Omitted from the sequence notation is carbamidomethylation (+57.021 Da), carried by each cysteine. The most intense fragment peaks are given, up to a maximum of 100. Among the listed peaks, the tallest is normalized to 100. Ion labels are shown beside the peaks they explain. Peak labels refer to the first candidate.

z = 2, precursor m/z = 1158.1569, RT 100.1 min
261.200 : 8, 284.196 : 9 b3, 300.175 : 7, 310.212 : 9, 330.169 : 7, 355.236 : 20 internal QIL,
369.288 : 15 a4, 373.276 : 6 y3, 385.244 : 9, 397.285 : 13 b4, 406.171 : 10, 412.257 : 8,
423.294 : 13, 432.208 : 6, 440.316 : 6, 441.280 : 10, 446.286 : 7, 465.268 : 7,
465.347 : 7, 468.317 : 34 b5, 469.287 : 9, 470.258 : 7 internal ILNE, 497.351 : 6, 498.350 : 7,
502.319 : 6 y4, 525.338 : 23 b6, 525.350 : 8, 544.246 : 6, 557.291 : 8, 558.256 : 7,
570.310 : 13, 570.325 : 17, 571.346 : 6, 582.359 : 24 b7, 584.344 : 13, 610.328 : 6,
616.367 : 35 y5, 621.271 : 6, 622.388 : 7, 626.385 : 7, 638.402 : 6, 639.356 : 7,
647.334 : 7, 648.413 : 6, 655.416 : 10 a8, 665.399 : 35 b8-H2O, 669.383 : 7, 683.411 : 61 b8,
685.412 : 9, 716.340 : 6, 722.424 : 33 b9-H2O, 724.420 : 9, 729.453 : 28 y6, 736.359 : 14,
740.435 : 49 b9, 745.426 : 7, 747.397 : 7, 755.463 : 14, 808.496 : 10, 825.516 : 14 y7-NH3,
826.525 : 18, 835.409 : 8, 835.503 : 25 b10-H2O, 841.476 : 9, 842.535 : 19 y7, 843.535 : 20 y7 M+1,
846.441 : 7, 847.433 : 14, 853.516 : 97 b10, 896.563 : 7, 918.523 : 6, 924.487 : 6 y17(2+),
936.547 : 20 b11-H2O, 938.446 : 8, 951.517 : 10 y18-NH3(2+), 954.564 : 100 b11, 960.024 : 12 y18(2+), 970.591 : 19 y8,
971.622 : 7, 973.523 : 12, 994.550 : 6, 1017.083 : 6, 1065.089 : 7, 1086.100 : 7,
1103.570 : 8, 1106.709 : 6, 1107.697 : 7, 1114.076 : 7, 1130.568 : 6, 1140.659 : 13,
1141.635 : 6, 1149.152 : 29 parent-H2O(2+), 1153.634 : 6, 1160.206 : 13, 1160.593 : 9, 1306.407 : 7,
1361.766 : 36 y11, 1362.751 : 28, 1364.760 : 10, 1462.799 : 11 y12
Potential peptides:
  LGLIAGGTGITPMYQILNEILK	0.99
Mods: none
Monoisotopic mass: 2314.2970 Da
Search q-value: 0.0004
Neutral mass: 2314.299 Da
Order not shown by the fragments: L1-L3, P12-Y14, I20-K22

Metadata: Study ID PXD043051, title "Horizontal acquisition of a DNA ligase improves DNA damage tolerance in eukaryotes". In terms of species, the sample is from Adineta vaga. Sample details: material: whole animal soluble protein extract. The enzyme used for digestion was trypsin. The peptides were measured on timsTOF Pro.